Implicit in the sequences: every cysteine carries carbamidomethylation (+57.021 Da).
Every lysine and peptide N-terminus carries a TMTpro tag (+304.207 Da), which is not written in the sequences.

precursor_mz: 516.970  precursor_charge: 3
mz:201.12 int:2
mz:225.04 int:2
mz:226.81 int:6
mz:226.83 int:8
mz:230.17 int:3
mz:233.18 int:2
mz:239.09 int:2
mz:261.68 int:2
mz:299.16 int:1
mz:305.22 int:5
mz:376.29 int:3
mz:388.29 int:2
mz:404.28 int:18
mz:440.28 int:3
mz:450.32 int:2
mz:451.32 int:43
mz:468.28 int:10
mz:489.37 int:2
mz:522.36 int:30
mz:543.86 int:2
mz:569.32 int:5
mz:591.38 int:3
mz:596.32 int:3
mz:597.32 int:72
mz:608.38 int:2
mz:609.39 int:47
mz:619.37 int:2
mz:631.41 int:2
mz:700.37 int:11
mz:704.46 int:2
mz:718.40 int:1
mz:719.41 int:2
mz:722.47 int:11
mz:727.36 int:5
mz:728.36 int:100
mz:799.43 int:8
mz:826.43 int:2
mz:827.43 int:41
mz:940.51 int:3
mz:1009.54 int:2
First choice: YEMVLSAK (99%)
Formula: C58[13C]14H119N11[15N]4O19S; Explained intensity: 84%; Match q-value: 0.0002; From protein: Uncharacterized protein (Bd3355, Q6MI24); Protein's organism: Bdellovibrio bacteriovorus; Measured neutral mass: 1547.888 Da; Order not fixed by the main ion series: none
Ions assigned:
m/z 451.32: y(1)
m/z 522.36: y(2)
m/z 261.68: y(2)++
m/z 609.39: y(3)
m/z 722.47: y(4)
m/z 468.28: b(1)
m/z 597.32: b(2)
m/z 728.36: b(3)
m/z 827.43: b(4)
m/z 940.51: b(5)
m/z 591.38: y(3)-H2O
m/z 704.46: y(4)-H2O
m/z 1009.54: b(6)-H2O
m/z 440.28: a(1)
m/z 569.32: a(2)
m/z 700.37: a(3)
m/z 799.43: a(4)
m/z 201.12: LS internal
m/z 305.22: tag ion

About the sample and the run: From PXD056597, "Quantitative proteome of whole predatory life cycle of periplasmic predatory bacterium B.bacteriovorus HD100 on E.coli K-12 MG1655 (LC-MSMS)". The sample was sourced from Bdellovibrio bacteriovorus HD100. The sample: strain: HD100 and K-12 MG1655; material: cell pellet; genotype: wild type; medium: Ca/HEPES buffer. The digestion used trypsin. Instrument = Orbitrap Fusion Lumos.